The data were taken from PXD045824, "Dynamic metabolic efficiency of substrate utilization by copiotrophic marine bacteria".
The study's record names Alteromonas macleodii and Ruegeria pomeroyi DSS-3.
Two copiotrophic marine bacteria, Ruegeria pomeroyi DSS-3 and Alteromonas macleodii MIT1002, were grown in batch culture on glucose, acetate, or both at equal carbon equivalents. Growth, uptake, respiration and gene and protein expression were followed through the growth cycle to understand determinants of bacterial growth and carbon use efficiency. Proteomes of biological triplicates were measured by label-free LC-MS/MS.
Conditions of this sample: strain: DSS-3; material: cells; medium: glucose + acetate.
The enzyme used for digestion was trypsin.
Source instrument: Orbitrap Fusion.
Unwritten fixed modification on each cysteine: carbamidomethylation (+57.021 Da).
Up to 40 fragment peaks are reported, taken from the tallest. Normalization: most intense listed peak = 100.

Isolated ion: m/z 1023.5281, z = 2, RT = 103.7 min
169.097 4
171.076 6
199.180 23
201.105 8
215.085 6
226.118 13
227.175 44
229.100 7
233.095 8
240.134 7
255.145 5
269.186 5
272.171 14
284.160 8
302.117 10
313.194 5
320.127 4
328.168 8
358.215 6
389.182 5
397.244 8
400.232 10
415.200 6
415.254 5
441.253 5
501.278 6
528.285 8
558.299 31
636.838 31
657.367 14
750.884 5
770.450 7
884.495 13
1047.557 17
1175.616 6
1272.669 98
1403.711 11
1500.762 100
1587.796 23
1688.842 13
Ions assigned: {"272.171": "y2", "400.232": "y4", "501.278": "y5", "558.299": "y6", "657.367": "y7", "770.450": "y8", "884.495": "y9", "1047.557": "y10", "1175.616": "y11", "1272.669": "y12", "636.838": "y12(2+)", "1403.711": "y13", "1500.762": "y14", "750.884": "y14(2+)", "1587.796": "y15", "1688.842": "y16", "227.175": "b2", "358.215": "b3", "255.145": "y2-17", "441.253": "b4-18", "528.285": "b5-18", "199.180": "a2", "169.097": "AP internal", "201.105": "PM-28 internal", "215.085": "MT-18 internal", "226.118": "PQ internal", "229.100": "PM internal", "233.095": "MT internal", "302.117": "MTS-18 internal", "320.127": "MTS internal", "389.182": "PQY internal"}
What it could be:
* LLMTSPMPQYNLVGTGAPR: confident
Modified residues: none; Chemical formula: C90H148N24O26S2; Calculated monoisotopic mass: 2045.0438 Da; Matched intensity: 91%; Observed mass: 2045.042 Da